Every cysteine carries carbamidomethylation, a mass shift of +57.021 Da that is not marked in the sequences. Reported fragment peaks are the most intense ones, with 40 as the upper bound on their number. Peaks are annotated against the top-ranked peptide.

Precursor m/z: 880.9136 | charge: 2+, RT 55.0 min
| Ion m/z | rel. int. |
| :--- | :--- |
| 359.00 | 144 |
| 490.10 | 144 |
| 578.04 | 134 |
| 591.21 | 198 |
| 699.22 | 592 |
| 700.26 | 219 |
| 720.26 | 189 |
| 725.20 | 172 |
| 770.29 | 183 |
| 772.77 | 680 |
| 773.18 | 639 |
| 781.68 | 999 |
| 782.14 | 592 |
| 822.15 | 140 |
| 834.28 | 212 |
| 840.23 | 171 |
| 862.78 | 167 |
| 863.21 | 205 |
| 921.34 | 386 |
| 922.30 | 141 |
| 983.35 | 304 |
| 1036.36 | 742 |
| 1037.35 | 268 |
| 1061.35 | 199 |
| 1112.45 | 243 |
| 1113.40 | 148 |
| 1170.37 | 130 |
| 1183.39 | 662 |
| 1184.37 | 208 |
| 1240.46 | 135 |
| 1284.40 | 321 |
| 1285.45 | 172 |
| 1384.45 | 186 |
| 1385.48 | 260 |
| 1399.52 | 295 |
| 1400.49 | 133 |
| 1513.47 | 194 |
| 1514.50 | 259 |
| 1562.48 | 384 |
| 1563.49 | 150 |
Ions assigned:
y3-H2O	359.00
y4	490.10
b5	578.04
y5	591.21
y6	720.26
b6	725.20
y13-H2O 2+	772.77
y13 2+	781.68
b7-H2O or y14-H2O 2+	822.15
y7	834.28
b7	840.23
y8	921.34
y8 M+1	922.30
y9	1036.36
y9 M+1	1037.35
b10	1170.37
y10	1183.39
y10 M+1	1184.37
y11	1284.40
y11 M+1	1285.45
b12	1384.45
y12	1399.52
y12 M+1	1400.49
b13	1513.47
y13	1562.48
y13 M+1	1563.49
Interpretation: VVYDTFDSNETLETK - 99%
Modifications: none | Elemental formula: C77H117N17O30 | Calculated mass: 1759.8152 Da | Share of listed intensity explained: 65% | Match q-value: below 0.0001 | Residues whose order the peaks leave open: T14-K15

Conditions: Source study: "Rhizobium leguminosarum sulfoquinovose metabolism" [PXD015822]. Species: Rhizobium cf. leguminosarum. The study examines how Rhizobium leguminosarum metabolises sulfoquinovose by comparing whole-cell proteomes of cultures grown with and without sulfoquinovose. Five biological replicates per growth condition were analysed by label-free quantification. The sample: material: whole cell lysate; treatment: sulfoquinovose. The peptides come from proteins digested with trypsin. Fragmentation: CID; instrument: LTQ Orbitrap Elite. Fragment m/z values are accurate only to about 0.5.